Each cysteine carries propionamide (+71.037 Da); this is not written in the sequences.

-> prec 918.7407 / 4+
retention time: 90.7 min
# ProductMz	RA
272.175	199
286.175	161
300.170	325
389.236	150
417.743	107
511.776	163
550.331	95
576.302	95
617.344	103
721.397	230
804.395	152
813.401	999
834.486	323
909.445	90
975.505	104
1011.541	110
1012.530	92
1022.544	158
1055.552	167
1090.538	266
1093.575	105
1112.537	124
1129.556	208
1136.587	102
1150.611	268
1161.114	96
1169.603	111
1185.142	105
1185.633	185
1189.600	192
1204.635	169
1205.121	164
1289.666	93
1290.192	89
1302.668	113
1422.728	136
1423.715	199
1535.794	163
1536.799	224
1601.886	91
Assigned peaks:
  300.170 y5-H2O++
  834.486 b9+
  1150.611 b13+
  1090.538 y9+
  721.397 b8+
  1189.600 y10+
  1185.633 b26++ isotope
  1204.635 y23++
  1055.552 y20++
  511.776 b11++
  1022.544 b11+
  389.236 y3+
  1302.668 y11+
  1011.541 y19-NH3++
  417.743 b9++
  1093.575 b12+
  1185.142 b26++
  975.505 y8+
  617.344 y5+
  550.331 b5+
  1289.666 y25++
  1601.886 y14+
Suggested sequence: HVTVIGGGLMGAGIAQVAAATGHTVVLVDQTEDILEK picked at isotope +1
Match probability: 0.75
Competing matches: HVTVIGGGLMGAGIAQ[Deamidated]VAAATGHTVVLVDQTEDILEK (confidence 0.10)
The extra dalton could be deamidation or an isotope peak.
Precursor neutral mass: 3670.934 Da (M+1 peak)

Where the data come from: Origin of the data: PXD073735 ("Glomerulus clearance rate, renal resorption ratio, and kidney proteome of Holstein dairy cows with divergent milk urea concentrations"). In terms of species, the sample is from Bos taurus. Conditions of this sample: strain: German Holstein; material: kidney cortex and medulla; medium: total mixed ration, 15% crude protein. Digestion protease: trypsin. Instrument for these spectra: Q Exactive HF.